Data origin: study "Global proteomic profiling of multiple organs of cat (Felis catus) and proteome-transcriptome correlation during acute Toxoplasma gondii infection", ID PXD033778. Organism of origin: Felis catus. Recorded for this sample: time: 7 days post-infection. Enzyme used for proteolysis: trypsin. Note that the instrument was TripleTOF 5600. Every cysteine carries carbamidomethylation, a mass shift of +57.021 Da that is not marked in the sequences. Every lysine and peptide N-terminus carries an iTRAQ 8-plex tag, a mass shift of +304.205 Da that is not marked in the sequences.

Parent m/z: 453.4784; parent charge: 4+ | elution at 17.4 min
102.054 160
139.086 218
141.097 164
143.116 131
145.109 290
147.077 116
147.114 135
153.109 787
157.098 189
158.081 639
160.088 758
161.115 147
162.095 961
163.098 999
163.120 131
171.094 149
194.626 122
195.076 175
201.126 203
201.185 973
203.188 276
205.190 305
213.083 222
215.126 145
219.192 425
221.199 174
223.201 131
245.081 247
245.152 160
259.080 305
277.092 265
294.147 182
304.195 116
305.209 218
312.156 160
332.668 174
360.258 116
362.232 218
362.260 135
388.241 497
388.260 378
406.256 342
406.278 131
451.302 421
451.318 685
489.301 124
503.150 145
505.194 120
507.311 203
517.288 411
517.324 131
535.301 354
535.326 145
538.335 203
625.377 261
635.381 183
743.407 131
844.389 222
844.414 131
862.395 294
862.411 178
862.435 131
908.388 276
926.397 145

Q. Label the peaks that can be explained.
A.
m/z 451.318: y1
m/z 625.377: y3
m/z 406.256: b1
m/z 535.301: b2
m/z 926.397: b5
m/z 517.288: b2-H2O
m/z 908.388: b5-H2O
m/z 507.311: a2
m/z 102.054: Imm-E
m/z 305.209: whole tag

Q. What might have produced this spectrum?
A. TEM(+15.99)EDLM(+15.99)SSK
Conf.: 98%
Next best: none close

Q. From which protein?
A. Myosin-9 (MYH9, A0ABI7YXZ1), residues 1525 to 1534.

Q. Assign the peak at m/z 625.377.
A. Assignment for m/z 625.377: y3, i.e. the last 3 residues (SSK), charge 1+.

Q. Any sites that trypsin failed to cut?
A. No.